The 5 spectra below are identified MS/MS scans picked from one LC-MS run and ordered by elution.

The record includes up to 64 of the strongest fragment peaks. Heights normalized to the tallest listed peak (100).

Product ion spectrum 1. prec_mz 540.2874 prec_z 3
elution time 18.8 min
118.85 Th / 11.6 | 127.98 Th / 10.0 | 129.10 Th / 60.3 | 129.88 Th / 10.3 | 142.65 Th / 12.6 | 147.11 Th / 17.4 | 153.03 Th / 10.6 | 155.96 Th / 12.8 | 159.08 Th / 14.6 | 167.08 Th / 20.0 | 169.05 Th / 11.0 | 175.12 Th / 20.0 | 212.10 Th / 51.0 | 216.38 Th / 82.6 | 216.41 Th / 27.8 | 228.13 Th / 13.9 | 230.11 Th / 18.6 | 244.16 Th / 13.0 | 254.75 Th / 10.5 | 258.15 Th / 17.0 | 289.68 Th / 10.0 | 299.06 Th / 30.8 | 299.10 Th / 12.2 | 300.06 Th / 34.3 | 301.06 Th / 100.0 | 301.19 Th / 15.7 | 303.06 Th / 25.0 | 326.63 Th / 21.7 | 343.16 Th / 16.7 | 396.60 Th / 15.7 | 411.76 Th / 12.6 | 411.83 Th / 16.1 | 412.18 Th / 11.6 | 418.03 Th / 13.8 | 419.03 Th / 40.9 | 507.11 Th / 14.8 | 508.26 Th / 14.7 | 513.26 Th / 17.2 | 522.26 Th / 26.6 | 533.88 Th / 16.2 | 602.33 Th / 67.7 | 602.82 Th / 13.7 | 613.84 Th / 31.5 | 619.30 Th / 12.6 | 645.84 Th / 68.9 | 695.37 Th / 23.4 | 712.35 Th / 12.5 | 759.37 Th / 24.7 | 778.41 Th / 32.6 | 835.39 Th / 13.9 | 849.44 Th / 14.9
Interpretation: ASAVSPEKAPM(+15.99)TSKAK, 0.99
Mass error: +0.5 ppm | Cleavages seen: 8 of 15 | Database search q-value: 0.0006 | Taxon: Mus musculus | Measured neutral mass: 1617.840 Da | Order not fixed by the main ion series: A1-S2, E7-K8, P10-A15
Annotation:
118.85 Th / 11.6 [unknown] | 127.98 Th / 10.0 [unknown] | 129.10 Th / 60.3 [y1-H2O+] | 129.88 Th / 10.3 [unknown] | 142.65 Th / 12.6 [unknown] | 147.11 Th / 17.4 [y1+] | 153.03 Th / 10.6 [unknown] | 155.96 Th / 12.8 [unknown] | 159.08 Th / 14.6 [b2+] | 167.08 Th / 20.0 [unknown] | 169.05 Th / 11.0 [unknown] | 175.12 Th / 20.0 [unknown] | 212.10 Th / 51.0 [b3-H2O+] | 216.38 Th / 82.6 [unknown] | 216.41 Th / 27.8 [unknown] | 228.13 Th / 13.9 [unknown] | 230.11 Th / 18.6 [b3+] | 244.16 Th / 13.0 [unknown] | 254.75 Th / 10.5 [unknown] | 258.15 Th / 17.0 [SAV internal] | 289.68 Th / 10.0 [unknown] | 299.06 Th / 30.8 [unknown] | 299.10 Th / 12.2 [unknown] | 300.06 Th / 34.3 [unknown] | 301.06 Th / 100.0 [unknown] | 301.19 Th / 15.7 [unknown] | 303.06 Th / 25.0 [unknown] | 326.63 Th / 21.7 [unknown] | 343.16 Th / 16.7 [unknown] | 396.60 Th / 15.7 [unknown] | 411.76 Th / 12.6 [unknown] | 411.83 Th / 16.1 [unknown] | 412.18 Th / 11.6 [unknown] | 418.03 Th / 13.8 [unknown] | 419.03 Th / 40.9 [unknown] | 507.11 Th / 14.8 [unknown] | 508.26 Th / 14.7 [unknown] | 513.26 Th / 17.2 [b6+] | 522.26 Th / 26.6 [unknown] | 533.88 Th / 16.2 [unknown] | 602.33 Th / 67.7 [y11++] | 602.82 Th / 13.7 [unknown] | 613.84 Th / 31.5 [y12-CH4SO++] | 619.30 Th / 12.6 [unknown] | 645.84 Th / 68.9 [y12++] | 695.37 Th / 23.4 [y13++] | 712.35 Th / 12.5 [unknown] | 759.37 Th / 24.7 [unknown] | 778.41 Th / 32.6 [y7+] | 835.39 Th / 13.9 [unknown] | 849.44 Th / 14.9 [y8+]

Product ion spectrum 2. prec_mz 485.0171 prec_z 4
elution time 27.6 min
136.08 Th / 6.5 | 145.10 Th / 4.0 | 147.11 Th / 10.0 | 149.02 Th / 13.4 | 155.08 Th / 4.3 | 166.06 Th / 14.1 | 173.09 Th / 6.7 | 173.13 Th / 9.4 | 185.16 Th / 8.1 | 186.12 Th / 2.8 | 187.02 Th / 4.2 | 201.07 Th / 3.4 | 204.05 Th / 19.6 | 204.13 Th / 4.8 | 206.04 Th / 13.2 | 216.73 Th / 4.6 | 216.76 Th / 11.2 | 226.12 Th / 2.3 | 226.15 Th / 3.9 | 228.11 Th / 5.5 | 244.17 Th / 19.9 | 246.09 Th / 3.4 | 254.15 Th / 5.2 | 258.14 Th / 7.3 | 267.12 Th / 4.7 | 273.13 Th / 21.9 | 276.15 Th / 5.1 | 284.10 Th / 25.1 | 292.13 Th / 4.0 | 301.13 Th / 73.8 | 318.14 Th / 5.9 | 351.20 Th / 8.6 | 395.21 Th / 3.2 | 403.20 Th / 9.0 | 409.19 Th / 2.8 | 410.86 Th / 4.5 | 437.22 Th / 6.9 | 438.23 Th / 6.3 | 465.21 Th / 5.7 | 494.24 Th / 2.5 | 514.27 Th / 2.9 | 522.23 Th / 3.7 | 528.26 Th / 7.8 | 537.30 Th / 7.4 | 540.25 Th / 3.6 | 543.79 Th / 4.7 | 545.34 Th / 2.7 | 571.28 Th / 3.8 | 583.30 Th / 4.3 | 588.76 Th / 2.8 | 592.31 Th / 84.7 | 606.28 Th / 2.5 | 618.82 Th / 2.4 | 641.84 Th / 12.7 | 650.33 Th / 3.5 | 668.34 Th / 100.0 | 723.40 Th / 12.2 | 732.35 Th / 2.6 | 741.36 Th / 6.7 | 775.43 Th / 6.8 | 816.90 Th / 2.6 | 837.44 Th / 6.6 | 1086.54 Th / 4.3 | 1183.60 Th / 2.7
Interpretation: VLAQSRHELDSKTIDPK, 0.90
Mass error: +0.8 ppm | Cleavages seen: 4 of 16 | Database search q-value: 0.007 | Taxon: Mus musculus | Measured neutral mass: 1936.039 Da | Order not fixed by the main ion series: V1-R6, H7-S11, K12-D15
Annotation:
136.08 Th / 6.5 [unknown] | 145.10 Th / 4.0 [unknown] | 147.11 Th / 10.0 [y1+] | 149.02 Th / 13.4 [unknown] | 155.08 Th / 4.3 [unknown] | 166.06 Th / 14.1 [unknown] | 173.09 Th / 6.7 [unknown] | 173.13 Th / 9.4 [unknown] | 185.16 Th / 8.1 [a2+] | 186.12 Th / 2.8 [unknown] | 187.02 Th / 4.2 [unknown] | 201.07 Th / 3.4 [unknown] | 204.05 Th / 19.6 [unknown] | 204.13 Th / 4.8 [unknown] | 206.04 Th / 13.2 [unknown] | 216.73 Th / 4.6 [unknown] | 216.76 Th / 11.2 [unknown] | 226.12 Th / 2.3 [unknown] | 226.15 Th / 3.9 [y2-H2O+] | 228.11 Th / 5.5 [unknown] | 244.17 Th / 19.9 [y2+] | 246.09 Th / 3.4 [unknown] | 254.15 Th / 5.2 [unknown] | 258.14 Th / 7.3 [unknown] | 267.12 Th / 4.7 [unknown] | 273.13 Th / 21.9 [unknown] | 276.15 Th / 5.1 [unknown] | 284.10 Th / 25.1 [unknown] | 292.13 Th / 4.0 [unknown] | 301.13 Th / 73.8 [unknown] | 318.14 Th / 5.9 [unknown] | 351.20 Th / 8.6 [unknown] | 395.21 Th / 3.2 [unknown] | 403.20 Th / 9.0 [unknown] | 409.19 Th / 2.8 [unknown] | 410.86 Th / 4.5 [unknown] | 437.22 Th / 6.9 [unknown] | 438.23 Th / 6.3 [unknown] | 465.21 Th / 5.7 [unknown] | 494.24 Th / 2.5 [unknown] | 514.27 Th / 2.9 [unknown] | 522.23 Th / 3.7 [unknown] | 528.26 Th / 7.8 [unknown] | 537.30 Th / 7.4 [unknown] | 540.25 Th / 3.6 [unknown] | 543.79 Th / 4.7 [unknown] | 545.34 Th / 2.7 [unknown] | 571.28 Th / 3.8 [unknown] | 583.30 Th / 4.3 [unknown] | 588.76 Th / 2.8 [unknown] | 592.31 Th / 84.7 [unknown] | 606.28 Th / 2.5 [unknown] | 618.82 Th / 2.4 [b11++] | 641.84 Th / 12.7 [y11++] | 650.33 Th / 3.5 [unknown] | 668.34 Th / 100.0 [unknown] | 723.40 Th / 12.2 [unknown] | 732.35 Th / 2.6 [unknown] | 741.36 Th / 6.7 [unknown] | 775.43 Th / 6.8 [b7-NH3+] | 816.90 Th / 2.6 [unknown] | 837.44 Th / 6.6 [unknown] | 1086.54 Th / 4.3 [unknown] | 1183.60 Th / 2.7 [unknown]
Probably co-isolated: YHPGYFGK, charge 2, m/z 484.73; its peaks: y2+ at 204.13 | b2+ at 301.13 | y3+ at 351.20 | y4+ at 514.27 | y5+ at 571.28 | y6+ at 668.34

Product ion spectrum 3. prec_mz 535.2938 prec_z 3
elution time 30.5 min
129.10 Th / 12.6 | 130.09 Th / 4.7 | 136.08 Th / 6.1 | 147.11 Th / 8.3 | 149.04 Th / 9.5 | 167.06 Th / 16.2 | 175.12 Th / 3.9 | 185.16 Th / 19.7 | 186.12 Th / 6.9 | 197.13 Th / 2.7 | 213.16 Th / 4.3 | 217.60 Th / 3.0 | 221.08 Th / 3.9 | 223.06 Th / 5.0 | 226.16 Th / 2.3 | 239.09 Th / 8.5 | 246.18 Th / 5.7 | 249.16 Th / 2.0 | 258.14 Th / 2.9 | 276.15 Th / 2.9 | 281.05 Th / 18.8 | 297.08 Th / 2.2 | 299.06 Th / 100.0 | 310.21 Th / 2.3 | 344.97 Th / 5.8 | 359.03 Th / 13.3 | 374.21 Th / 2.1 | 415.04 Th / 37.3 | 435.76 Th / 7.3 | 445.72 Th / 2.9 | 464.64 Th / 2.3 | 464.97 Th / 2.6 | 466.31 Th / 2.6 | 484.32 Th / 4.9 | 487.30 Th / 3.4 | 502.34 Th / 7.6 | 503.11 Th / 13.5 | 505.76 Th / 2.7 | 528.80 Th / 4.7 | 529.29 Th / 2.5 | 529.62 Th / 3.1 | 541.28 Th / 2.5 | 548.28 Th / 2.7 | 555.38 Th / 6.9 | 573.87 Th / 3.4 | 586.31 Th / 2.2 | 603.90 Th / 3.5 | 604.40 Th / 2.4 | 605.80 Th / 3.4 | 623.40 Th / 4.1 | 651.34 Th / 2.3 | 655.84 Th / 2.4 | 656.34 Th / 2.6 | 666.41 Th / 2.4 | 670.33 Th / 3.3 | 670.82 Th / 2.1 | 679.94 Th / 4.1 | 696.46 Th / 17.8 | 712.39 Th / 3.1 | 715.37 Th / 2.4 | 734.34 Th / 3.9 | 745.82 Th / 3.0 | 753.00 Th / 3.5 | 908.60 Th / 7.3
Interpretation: YLRDADRQVLAQR, 0.90
Mass error: +0.3 ppm | Cleavages seen: 8 of 12 | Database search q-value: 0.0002 | Taxon: Mus musculus | Measured neutral mass: 1602.860 Da | Order not fixed by the main ion series: Y1-R3, A5-D6, Q8-V9
Annotation:
129.10 Th / 12.6 [unknown] | 130.09 Th / 4.7 [unknown] | 136.08 Th / 6.1 [Imm-Y] | 147.11 Th / 8.3 [unknown] | 149.04 Th / 9.5 [unknown] | 167.06 Th / 16.2 [unknown] | 175.12 Th / 3.9 [y1+] | 185.16 Th / 19.7 [unknown] | 186.12 Th / 6.9 [unknown] | 197.13 Th / 2.7 [unknown] | 213.16 Th / 4.3 [unknown] | 217.60 Th / 3.0 [unknown] | 221.08 Th / 3.9 [unknown] | 223.06 Th / 5.0 [unknown] | 226.16 Th / 2.3 [unknown] | 239.09 Th / 8.5 [unknown] | 246.18 Th / 5.7 [unknown] | 249.16 Th / 2.0 [a2+] | 258.14 Th / 2.9 [unknown] | 276.15 Th / 2.9 [unknown] | 281.05 Th / 18.8 [unknown] | 297.08 Th / 2.2 [unknown] | 299.06 Th / 100.0 [unknown] | 310.21 Th / 2.3 [unknown] | 344.97 Th / 5.8 [unknown] | 359.03 Th / 13.3 [unknown] | 374.21 Th / 2.1 [y3+] | 415.04 Th / 37.3 [unknown] | 435.76 Th / 7.3 [y7++] | 445.72 Th / 2.9 [b7++] | 464.64 Th / 2.3 [unknown] | 464.97 Th / 2.6 [unknown] | 466.31 Th / 2.6 [unknown] | 484.32 Th / 4.9 [unknown] | 487.30 Th / 3.4 [y4+] | 502.34 Th / 7.6 [unknown] | 503.11 Th / 13.5 [unknown] | 505.76 Th / 2.7 [unknown] | 528.80 Th / 4.7 [y9++] | 529.29 Th / 2.5 [precursor-H2O+++] | 529.62 Th / 3.1 [precursor-NH3+++] | 541.28 Th / 2.5 [unknown] | 548.28 Th / 2.7 [b4+] | 555.38 Th / 6.9 [unknown] | 573.87 Th / 3.4 [unknown] | 586.31 Th / 2.2 [y10++] | 603.90 Th / 3.5 [unknown] | 604.40 Th / 2.4 [unknown] | 605.80 Th / 3.4 [unknown] | 623.40 Th / 4.1 [unknown] | 651.34 Th / 2.3 [b11++] | 655.84 Th / 2.4 [y11-NH3++] | 656.34 Th / 2.6 [unknown] | 666.41 Th / 2.4 [unknown] | 670.33 Th / 3.3 [unknown] | 670.82 Th / 2.1 [unknown] | 679.94 Th / 4.1 [unknown] | 696.46 Th / 17.8 [unknown] | 712.39 Th / 3.1 [y12-NH3++] | 715.37 Th / 2.4 [b12++] | 734.34 Th / 3.9 [b6+] | 745.82 Th / 3.0 [unknown] | 753.00 Th / 3.5 [unknown] | 908.60 Th / 7.3 [unknown]

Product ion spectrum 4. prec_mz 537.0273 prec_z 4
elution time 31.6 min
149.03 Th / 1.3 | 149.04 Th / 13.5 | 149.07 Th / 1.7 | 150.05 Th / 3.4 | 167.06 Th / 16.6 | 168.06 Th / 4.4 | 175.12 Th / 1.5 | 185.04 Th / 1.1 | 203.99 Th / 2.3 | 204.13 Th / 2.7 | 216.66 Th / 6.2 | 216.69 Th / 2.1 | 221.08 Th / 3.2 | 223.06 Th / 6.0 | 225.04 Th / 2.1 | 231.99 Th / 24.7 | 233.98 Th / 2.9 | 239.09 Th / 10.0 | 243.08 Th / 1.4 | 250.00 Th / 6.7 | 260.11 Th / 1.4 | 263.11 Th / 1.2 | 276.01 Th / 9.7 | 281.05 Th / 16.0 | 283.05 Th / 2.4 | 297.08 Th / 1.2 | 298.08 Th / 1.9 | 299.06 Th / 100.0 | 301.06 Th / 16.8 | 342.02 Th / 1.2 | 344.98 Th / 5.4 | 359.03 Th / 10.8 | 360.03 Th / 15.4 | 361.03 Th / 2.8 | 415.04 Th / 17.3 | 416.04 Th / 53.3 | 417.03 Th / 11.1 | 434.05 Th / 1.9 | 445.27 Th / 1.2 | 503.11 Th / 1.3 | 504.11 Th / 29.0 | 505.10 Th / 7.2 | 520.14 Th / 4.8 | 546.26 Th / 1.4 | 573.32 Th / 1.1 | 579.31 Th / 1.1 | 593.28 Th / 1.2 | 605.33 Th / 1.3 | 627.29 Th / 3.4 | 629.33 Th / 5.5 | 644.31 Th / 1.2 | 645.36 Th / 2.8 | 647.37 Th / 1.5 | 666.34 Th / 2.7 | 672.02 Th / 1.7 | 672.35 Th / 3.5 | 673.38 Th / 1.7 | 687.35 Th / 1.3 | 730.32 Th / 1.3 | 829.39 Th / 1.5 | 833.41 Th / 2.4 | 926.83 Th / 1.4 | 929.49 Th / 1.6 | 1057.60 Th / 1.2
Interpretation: MQASYRDHVKEVQQLQGK, 0.90
Mass error: +0.2 ppm | Cleavages seen: 8 of 17 | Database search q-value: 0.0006 | Taxon: Mus musculus | Measured neutral mass: 2144.080 Da | Order not fixed by the main ion series: A3-D7, H8-V9, E11-Q13, L15-Q16, G17-K18
Annotation:
149.03 Th / 1.3 [unknown] | 149.04 Th / 13.5 [unknown] | 149.07 Th / 1.7 [unknown] | 150.05 Th / 3.4 [unknown] | 167.06 Th / 16.6 [unknown] | 168.06 Th / 4.4 [unknown] | 175.12 Th / 1.5 [unknown] | 185.04 Th / 1.1 [unknown] | 203.99 Th / 2.3 [unknown] | 204.13 Th / 2.7 [y2+] | 216.66 Th / 6.2 [unknown] | 216.69 Th / 2.1 [unknown] | 221.08 Th / 3.2 [unknown] | 223.06 Th / 6.0 [unknown] | 225.04 Th / 2.1 [unknown] | 231.99 Th / 24.7 [unknown] | 233.98 Th / 2.9 [unknown] | 239.09 Th / 10.0 [unknown] | 243.08 Th / 1.4 [b2-NH3+] | 250.00 Th / 6.7 [unknown] | 260.11 Th / 1.4 [b2+] | 263.11 Th / 1.2 [unknown] | 276.01 Th / 9.7 [unknown] | 281.05 Th / 16.0 [unknown] | 283.05 Th / 2.4 [unknown] | 297.08 Th / 1.2 [unknown] | 298.08 Th / 1.9 [unknown] | 299.06 Th / 100.0 [unknown] | 301.06 Th / 16.8 [unknown] | 342.02 Th / 1.2 [unknown] | 344.98 Th / 5.4 [unknown] | 359.03 Th / 10.8 [unknown] | 360.03 Th / 15.4 [unknown] | 361.03 Th / 2.8 [unknown] | 415.04 Th / 17.3 [unknown] | 416.04 Th / 53.3 [unknown] | 417.03 Th / 11.1 [unknown] | 434.05 Th / 1.9 [unknown] | 445.27 Th / 1.2 [y4+] | 503.11 Th / 1.3 [unknown] | 504.11 Th / 29.0 [unknown] | 505.10 Th / 7.2 [unknown] | 520.14 Th / 4.8 [unknown] | 546.26 Th / 1.4 [unknown] | 573.32 Th / 1.1 [y5+] | 579.31 Th / 1.1 [unknown] | 593.28 Th / 1.2 [unknown] | 605.33 Th / 1.3 [unknown] | 627.29 Th / 3.4 [unknown] | 629.33 Th / 5.5 [y16+++] | 644.31 Th / 1.2 [unknown] | 645.36 Th / 2.8 [unknown] | 647.37 Th / 1.5 [y11++] | 666.34 Th / 2.7 [unknown] | 672.02 Th / 1.7 [y17+++] | 672.35 Th / 3.5 [unknown] | 673.38 Th / 1.7 [unknown] | 687.35 Th / 1.3 [unknown] | 730.32 Th / 1.3 [unknown] | 829.39 Th / 1.5 [unknown] | 833.41 Th / 2.4 [unknown] | 926.83 Th / 1.4 [unknown] | 929.49 Th / 1.6 [y8+] | 1057.60 Th / 1.2 [y9+]

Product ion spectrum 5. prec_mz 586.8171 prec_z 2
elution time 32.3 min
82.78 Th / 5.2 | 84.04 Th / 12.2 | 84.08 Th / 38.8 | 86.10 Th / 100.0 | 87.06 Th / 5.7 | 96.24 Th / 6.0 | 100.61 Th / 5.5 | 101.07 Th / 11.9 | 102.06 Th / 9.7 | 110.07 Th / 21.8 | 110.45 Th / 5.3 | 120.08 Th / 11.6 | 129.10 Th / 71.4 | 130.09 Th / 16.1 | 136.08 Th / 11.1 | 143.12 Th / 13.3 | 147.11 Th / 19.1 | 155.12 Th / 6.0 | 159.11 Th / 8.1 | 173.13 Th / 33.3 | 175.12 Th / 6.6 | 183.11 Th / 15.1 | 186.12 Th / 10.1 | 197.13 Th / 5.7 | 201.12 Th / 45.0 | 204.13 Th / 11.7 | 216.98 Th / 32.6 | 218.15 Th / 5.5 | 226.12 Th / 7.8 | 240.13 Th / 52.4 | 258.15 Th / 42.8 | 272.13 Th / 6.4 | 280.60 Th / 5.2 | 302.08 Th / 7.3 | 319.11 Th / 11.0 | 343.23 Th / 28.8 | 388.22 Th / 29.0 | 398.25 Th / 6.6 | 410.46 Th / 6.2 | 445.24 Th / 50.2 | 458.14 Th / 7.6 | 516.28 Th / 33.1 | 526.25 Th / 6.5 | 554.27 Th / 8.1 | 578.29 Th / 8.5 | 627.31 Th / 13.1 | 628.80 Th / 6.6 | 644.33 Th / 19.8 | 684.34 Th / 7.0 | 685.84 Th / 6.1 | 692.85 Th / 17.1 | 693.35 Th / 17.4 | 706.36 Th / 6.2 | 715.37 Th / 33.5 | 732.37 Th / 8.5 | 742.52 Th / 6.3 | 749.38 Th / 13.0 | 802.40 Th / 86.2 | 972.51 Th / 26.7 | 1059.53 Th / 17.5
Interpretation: LSGLSAQAGPSGK, 0.99
Mass error: -0.0 ppm | Cleavages seen: 11 of 12 | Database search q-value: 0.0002 | Taxon: Mus musculus | Measured neutral mass: 1171.620 Da | Order not fixed by the main ion series: P10-S11
Annotation:
82.78 Th / 5.2 [unknown] | 84.04 Th / 12.2 [Imm-Q-NH3] | 84.08 Th / 38.8 [Imm-K-NH3] | 86.10 Th / 100.0 [Imm-L/I] | 87.06 Th / 5.7 [unknown] | 96.24 Th / 6.0 [unknown] | 100.61 Th / 5.5 [unknown] | 101.07 Th / 11.9 [Imm-Q] | 102.06 Th / 9.7 [unknown] | 110.07 Th / 21.8 [unknown] | 110.45 Th / 5.3 [unknown] | 120.08 Th / 11.6 [unknown] | 129.10 Th / 71.4 [y1-H2O+] | 130.09 Th / 16.1 [y1-NH3+] | 136.08 Th / 11.1 [unknown] | 143.12 Th / 13.3 [unknown] | 147.11 Th / 19.1 [y1+] | 155.12 Th / 6.0 [unknown] | 159.11 Th / 8.1 [unknown] | 173.13 Th / 33.3 [a2+] | 175.12 Th / 6.6 [unknown] | 183.11 Th / 15.1 [b2-H2O+] | 186.12 Th / 10.1 [y2-H2O+] | 197.13 Th / 5.7 [unknown] | 201.12 Th / 45.0 [b2+] | 204.13 Th / 11.7 [y2+] | 216.98 Th / 32.6 [unknown] | 218.15 Th / 5.5 [unknown] | 226.12 Th / 7.8 [AGP internal] | 240.13 Th / 52.4 [b3-H2O+] | 258.15 Th / 42.8 [b3+] | 272.13 Th / 6.4 [unknown] | 280.60 Th / 5.2 [unknown] | 302.08 Th / 7.3 [unknown] | 319.11 Th / 11.0 [unknown] | 343.23 Th / 28.8 [unknown] | 388.22 Th / 29.0 [y4+] | 398.25 Th / 6.6 [unknown] | 410.46 Th / 6.2 [unknown] | 445.24 Th / 50.2 [y5+] | 458.14 Th / 7.6 [unknown] | 516.28 Th / 33.1 [y6+] | 526.25 Th / 6.5 [unknown] | 554.27 Th / 8.1 [unknown] | 578.29 Th / 8.5 [unknown] | 627.31 Th / 13.1 [y7-NH3+] | 628.80 Th / 6.6 [unknown] | 644.33 Th / 19.8 [y7+] | 684.34 Th / 7.0 [unknown] | 685.84 Th / 6.1 [unknown] | 692.85 Th / 17.1 [unknown] | 693.35 Th / 17.4 [unknown] | 706.36 Th / 6.2 [unknown] | 715.37 Th / 33.5 [y8+] | 732.37 Th / 8.5 [unknown] | 742.52 Th / 6.3 [unknown] | 749.38 Th / 13.0 [unknown] | 802.40 Th / 86.2 [y9+] | 972.51 Th / 26.7 [y11+] | 1059.53 Th / 17.5 [y12+]

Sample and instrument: The sample analysed here came from Mus musculus. Recorded for this sample: strain: NRAS-mutated mouse melanoma cells; material: cultured melanoma cells; medium: HAM F-12 with 10% fetal bovine serum; extract: anti-ARAF immunoprecipitation, on-bead tryptic digest. Enzymatic digestion was performed using trypsin. Fragmentation was carried out by HCD, with Q Exactive HF-X as the instrument.